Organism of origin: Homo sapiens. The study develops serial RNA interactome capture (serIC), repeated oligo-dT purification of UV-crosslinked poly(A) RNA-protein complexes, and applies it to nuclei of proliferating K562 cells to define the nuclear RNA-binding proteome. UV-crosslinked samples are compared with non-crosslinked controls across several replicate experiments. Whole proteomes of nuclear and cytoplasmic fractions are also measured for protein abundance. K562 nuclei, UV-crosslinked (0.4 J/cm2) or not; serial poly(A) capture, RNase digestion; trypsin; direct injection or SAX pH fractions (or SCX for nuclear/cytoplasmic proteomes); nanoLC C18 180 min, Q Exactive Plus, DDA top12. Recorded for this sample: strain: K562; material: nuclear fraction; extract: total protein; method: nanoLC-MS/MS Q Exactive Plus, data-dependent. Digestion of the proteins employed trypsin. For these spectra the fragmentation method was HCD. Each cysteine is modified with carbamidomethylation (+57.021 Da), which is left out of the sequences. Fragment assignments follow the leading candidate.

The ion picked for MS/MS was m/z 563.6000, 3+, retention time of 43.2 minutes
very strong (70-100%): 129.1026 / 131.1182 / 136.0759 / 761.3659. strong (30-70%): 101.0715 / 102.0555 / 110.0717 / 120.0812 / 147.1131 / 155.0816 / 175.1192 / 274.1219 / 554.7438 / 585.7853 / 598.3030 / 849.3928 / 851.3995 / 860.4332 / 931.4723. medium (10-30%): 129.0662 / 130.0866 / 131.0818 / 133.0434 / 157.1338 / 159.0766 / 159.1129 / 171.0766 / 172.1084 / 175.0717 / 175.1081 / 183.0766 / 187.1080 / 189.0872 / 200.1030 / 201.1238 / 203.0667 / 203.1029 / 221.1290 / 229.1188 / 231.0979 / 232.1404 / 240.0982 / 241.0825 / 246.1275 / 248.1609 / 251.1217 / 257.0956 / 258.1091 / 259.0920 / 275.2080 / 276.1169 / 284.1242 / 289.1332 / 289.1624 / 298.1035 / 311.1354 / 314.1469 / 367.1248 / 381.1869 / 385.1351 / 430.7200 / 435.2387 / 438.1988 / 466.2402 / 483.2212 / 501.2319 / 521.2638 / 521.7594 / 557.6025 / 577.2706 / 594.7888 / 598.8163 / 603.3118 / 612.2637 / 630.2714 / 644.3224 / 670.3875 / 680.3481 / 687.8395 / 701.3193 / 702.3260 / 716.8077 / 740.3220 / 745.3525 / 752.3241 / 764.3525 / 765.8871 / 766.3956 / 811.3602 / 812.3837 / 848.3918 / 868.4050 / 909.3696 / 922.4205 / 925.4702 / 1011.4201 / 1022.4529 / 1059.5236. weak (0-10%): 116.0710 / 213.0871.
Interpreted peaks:
mz,ion
147.11,y1 +K
275.21,y2 +K
435.24,y3 +C
598.30,y4 +Y
761.37,y5 +Y
381.19,y5++
860.43,y6 +V
430.72,y6++
931.47,y7 +A
466.24,y7++
1059.52,y8 +Q
594.79,y9++ +E
644.32,y10++ +V
687.84,y11++ +S
745.35,y12++ +D
200.10,b2 +QA
501.23,b5 +DSV
630.27,b6 +E
129.10,y1-H2O
130.09,y1-NH3
521.76,y8-NH3++
585.79,y9-H2O++
183.08,b2-NH3
298.10,b3-NH3
385.14,b4-NH3
483.22,b5-H2O
612.26,b6-H2O
740.32,b7-H2O
811.36,b8-H2O
101.07,a1
172.11,a2
557.60,precursor-H2O+++
159.11,int(SV-CO)
175.07,int(DS-CO)
187.11,int(SV)
201.12,int(VE-CO)
203.07,int(DS)
229.12,int(VE)
240.10,int(EQ-H2O)
258.11,int(EQ)
289.13,int(CK)
102.06,immonium E
133.04,immonium C(cam)
136.08,immonium Y
Leading candidate: QADSVEQAVYYCKK
Match confidence: 0.90
Modifications: only the fixed ones; Monoisotopic mass: 1687.7876 Da; Precursor error: -5.6 ppm; Bond coverage: 12 of 13; Protein: Activity-dependent neuroprotector homeobox protein (ADNP, Q9H2P0); Residues: 156-169; Protein's organism: Homo sapiens; Residues whose order the peaks leave open: Q1-A2